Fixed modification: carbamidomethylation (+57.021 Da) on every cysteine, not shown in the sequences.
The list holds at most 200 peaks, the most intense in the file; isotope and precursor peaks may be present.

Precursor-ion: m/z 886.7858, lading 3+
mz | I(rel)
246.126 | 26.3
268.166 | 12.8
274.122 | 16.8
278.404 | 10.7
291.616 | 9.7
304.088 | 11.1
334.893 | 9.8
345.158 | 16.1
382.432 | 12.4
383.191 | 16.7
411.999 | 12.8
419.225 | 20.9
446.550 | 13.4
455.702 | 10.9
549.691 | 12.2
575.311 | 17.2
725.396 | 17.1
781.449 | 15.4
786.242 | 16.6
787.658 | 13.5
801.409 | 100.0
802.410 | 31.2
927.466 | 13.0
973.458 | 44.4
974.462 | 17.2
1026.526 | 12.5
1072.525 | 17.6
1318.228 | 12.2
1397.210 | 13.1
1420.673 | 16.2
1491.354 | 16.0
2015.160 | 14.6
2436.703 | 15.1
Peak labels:
246.13,a2
268.17,APV internal
274.12,b2
345.16,b3
383.19,PEGV internal
419.23,y4
575.31,y6
725.40,b7
801.41,y8
802.41,y8 M+1
927.47,b9
973.46,y10
974.46,y10 M+1
1026.53,b10
1072.53,y11
1420.67,y14
Peptide: CIAPVALSDVVLGQYVGDPEGVGQSK (strong)
Chemical formula: C116H188N30O39S
Calculated mass: 2657.3371 Da
Share of listed intensity explained: 64%
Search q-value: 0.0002
Protein's organism: Sparus aurata
Measured neutral mass: 2657.336 Da
Order not fixed by the main ion series: C1-I2, P4-L7, S8-D9, V11-L12, G13-Y15, G17-D18, P19-E20, G21-V22, G23-K26

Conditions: This sample is of Sparus aurata origin. Sample conditions: material: liver; trial: net handling; time: 45 days. Peptides were generated by digestion with trypsin. Spectrometer: Q Exactive.